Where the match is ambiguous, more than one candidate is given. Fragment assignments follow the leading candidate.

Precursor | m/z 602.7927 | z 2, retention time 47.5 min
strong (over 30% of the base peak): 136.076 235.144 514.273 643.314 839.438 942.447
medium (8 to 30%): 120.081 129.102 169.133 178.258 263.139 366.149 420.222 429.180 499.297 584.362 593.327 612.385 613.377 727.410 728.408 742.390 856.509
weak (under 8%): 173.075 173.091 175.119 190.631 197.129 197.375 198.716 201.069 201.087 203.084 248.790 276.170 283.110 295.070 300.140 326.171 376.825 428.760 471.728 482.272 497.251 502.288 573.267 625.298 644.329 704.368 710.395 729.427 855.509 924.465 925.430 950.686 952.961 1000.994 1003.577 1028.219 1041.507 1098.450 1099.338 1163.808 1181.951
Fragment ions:
ion	m/z
y1 +R	175.119
y4 +PQN	514.273
y5 +E	643.314
y6 +V	742.390
y7 +P	839.438
y7^2	420.222
y8 +C	942.447
y8^2	471.728
y9 +V	1041.507
b2 +YV	263.139
b3 +C	366.149
y4-NH3	497.251
a2	235.144
int(PV-CO)	169.133
int(CP-CO)	173.075
int(PV)	197.129
int(CP)	201.069
int(VC)	203.084
int(VCP)	300.140
int(PVE)	326.171
int(CPVE)	429.180
immonium Y	136.076
Best candidate: YVCPVEPQNR
Estimated probability: 99%
Could also be: nothing close
Molecular formula: C52H81N15O16S
Matched intensity: 66%
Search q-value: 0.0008
Precursor neutral mass: 1203.571 Da

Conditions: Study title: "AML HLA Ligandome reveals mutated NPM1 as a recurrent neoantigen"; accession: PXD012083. Species: Homo sapiens. Protease digestion: not performed. Fragmentation was done with HCD.